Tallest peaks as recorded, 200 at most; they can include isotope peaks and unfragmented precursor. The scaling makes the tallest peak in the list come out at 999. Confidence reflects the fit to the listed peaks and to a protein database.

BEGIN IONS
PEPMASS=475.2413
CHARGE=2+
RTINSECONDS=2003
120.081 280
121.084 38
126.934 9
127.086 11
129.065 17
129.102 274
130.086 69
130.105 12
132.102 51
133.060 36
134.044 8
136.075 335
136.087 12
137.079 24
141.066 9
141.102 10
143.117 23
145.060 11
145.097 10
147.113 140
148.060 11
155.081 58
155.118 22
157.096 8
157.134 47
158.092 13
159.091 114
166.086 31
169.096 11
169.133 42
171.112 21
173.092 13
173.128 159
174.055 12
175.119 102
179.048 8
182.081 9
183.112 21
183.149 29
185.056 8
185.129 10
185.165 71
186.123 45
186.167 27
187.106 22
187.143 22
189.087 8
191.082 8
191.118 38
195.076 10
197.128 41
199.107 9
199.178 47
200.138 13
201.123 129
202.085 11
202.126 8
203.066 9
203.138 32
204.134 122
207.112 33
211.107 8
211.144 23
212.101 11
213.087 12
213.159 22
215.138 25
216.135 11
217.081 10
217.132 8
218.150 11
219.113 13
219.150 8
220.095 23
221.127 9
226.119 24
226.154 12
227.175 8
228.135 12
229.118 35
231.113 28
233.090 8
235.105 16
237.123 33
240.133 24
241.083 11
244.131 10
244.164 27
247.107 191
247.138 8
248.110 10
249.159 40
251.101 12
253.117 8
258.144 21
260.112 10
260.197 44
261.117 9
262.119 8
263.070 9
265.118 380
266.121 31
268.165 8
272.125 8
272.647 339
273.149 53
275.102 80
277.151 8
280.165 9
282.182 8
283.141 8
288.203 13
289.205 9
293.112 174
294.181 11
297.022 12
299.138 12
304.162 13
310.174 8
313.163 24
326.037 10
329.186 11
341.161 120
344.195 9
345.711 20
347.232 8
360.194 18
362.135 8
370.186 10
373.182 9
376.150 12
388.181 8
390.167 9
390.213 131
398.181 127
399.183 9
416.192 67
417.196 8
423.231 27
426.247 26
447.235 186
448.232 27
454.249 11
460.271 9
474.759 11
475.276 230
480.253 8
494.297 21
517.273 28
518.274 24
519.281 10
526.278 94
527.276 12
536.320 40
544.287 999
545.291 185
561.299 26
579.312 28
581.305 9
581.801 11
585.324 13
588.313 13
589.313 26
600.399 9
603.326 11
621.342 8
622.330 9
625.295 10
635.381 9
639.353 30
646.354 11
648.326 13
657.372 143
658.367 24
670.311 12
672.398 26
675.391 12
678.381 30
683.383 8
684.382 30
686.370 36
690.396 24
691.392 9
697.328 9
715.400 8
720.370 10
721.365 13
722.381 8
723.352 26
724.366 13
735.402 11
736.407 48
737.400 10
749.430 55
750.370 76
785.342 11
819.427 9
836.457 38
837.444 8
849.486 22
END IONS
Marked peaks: 127.086 internal PG-CO, 129.102 y1-H2O, 130.086 y1-NH3, 130.105 y1-H2O 13C, 136.075 imm. Y, 137.079 imm. Y 13C, 147.113 y1, 155.081 internal PG, 159.091 imm. W, 183.149 internal LP-CO, 186.123 y2-H2O, 187.106 y2-NH3, 204.134 y2, 211.144 internal LP, 265.118 a2, 266.121 a2 13C, 268.165 internal LPG, 272.647 y5++, 273.149 y5++ 13C, 275.102 b2-H2O, 293.112 b2, 329.186 y6++, 341.161 internal PGW, 390.213 y3, 398.181 internal PGWG, 399.183 internal PGWG 13C, 447.235 y4, 544.287 y5, 545.291 y5 13C, 657.372 y6
Shortlist:
* EYLPGWGK 99%
Theoretical neutral mass: 948.4705 Da
Precursor error: -2.6 ppm
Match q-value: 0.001

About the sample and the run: Cleavage enzyme: trypsin. Frag. method: HCD.